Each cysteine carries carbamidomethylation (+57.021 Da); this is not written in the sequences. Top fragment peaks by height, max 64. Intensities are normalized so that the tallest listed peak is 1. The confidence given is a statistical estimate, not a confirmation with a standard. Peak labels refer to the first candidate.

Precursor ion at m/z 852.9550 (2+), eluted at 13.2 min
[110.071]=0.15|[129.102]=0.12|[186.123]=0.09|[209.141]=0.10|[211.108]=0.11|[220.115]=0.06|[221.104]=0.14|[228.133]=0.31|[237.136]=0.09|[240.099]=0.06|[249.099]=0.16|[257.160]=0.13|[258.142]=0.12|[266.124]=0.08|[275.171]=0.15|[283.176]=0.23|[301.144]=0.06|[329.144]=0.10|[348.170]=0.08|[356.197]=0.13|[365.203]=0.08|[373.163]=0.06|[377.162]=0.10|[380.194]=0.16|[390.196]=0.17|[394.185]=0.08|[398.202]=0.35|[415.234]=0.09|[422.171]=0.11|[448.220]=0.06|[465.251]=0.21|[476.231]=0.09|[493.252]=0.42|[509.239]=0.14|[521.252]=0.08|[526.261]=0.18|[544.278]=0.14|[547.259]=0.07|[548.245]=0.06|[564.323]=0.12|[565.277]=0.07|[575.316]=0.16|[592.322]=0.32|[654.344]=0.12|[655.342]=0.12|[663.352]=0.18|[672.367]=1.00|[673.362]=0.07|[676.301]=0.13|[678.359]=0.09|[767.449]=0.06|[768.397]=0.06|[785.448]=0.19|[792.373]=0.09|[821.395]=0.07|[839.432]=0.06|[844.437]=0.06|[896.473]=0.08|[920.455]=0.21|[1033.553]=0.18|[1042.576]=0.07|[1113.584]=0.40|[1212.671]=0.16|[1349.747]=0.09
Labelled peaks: 275.171 = y2 +QK, 390.196 = y3 +D, 575.316 = y5 +GK, 672.367 = y6 +P, 785.448 = y7 +L, 1113.584 = y10 +AEQ, 1212.671 = y11 +V, 228.133 = b2 +VQ, 356.197 = b3 +Q, 493.252 = b4 +H, 592.322 = b5 +V, 663.352 = b6 +A, 920.455 = b8 +EQ, 1033.553 = b9 +L, 129.102 = y1-18, 257.160 = y2-18, 258.142 = y2-17, 654.344 = y6-18, 655.342 = y6-17, 767.449 = y7-18, 896.473 = y8-17, 211.108 = b2-17, 476.231 = b4-17, 564.323 = a5, 844.437 = precursor-17^2+, 186.123 = int. GK, 209.141 = int. HV-28, 237.136 = int. HV, 266.124 = int. QH, 283.176 = int. PGK, 329.144 = int. AEQ, 394.185 = int. QQH, 398.202 = int. PGKD, 526.261 = int. PGKDQ, 110.071 = H immonium
Sequence: VQQHVAEQLPGKDQK
How sure: 99%
PTMs: none | Chemical formula: C73H121N23O24 | Precursor error: -0.0 ppm | Intensity explained: 71% | Residues whose order the peaks leave open: V1-Q2, E7-Q8, G11-K12, Q14-K15

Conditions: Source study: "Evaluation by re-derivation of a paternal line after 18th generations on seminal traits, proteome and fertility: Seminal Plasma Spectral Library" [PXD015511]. Taxonomy: Oryctolagus cuniculus. The sample: strain: paternal line R; material: seminal plasma; extract: 1D SDS-PAGE gel slices, in-gel trypsin digest. The sample was digested using trypsin. The peptides were measured on TripleTOF 5600.